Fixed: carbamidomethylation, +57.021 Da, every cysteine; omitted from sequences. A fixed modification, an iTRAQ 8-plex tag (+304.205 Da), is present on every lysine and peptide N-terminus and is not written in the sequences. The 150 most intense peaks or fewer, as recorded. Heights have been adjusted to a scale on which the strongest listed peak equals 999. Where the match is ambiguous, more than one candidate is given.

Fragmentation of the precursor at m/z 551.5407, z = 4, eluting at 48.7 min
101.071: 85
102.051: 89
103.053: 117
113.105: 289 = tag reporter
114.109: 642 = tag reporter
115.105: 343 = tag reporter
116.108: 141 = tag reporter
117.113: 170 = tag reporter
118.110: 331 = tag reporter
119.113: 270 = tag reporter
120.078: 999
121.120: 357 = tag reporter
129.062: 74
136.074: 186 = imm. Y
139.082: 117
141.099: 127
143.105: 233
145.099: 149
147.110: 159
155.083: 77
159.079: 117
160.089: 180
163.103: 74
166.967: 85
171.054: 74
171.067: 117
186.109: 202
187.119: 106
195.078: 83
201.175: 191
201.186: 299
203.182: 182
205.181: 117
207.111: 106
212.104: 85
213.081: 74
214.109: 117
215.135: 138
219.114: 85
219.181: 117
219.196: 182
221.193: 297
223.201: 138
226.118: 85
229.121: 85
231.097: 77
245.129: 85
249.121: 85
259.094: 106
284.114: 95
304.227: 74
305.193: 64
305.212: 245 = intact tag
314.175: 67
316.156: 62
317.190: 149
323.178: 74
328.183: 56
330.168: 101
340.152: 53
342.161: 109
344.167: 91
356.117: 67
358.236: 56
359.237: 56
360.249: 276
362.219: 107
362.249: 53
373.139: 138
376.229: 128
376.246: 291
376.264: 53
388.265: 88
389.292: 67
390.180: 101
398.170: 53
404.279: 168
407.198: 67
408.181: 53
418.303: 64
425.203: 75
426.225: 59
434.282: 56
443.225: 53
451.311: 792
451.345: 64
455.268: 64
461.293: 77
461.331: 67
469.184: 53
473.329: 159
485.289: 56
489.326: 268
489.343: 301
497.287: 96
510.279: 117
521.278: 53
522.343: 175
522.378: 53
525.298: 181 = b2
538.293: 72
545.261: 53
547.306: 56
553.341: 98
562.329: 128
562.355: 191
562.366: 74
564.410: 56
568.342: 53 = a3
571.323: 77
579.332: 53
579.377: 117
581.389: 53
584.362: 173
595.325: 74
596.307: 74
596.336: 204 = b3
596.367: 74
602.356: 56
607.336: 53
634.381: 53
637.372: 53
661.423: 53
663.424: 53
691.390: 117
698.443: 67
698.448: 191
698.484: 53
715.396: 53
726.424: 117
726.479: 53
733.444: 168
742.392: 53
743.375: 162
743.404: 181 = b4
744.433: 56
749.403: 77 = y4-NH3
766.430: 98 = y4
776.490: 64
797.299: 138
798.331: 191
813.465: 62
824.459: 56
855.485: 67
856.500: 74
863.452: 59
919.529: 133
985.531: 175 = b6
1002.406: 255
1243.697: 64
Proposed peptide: GYAFIEFASFEDAK
Reliability: 0.90
Elemental formula: C90[13C]14H151N21[15N]2O29; Error: -5.5 ppm; Cleavages seen: 5 of 13; Source protein: Nucleolin (Ncl, P09405); Location: 525-538; Order taken from the database: G1-Y2, I5-E6, F7-F10, E11-K14

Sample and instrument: The sample material stems from Mus musculus. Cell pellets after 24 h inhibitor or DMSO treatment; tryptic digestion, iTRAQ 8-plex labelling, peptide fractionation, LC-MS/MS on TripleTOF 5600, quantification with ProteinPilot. Sample details: material: cultured fibroblast cells; time: 24 h treatment; medium: DMEM with 10% fetal bovine serum; mixed in run: normal NIH-3T3 and Ras-transformed NIH-3T3 cells treated with vehicle (DMSO), geldanamycin, PU-H71 or pochoxime A. Protease used: trypsin. Measurements were performed with TripleTOF 5600 as the instrument.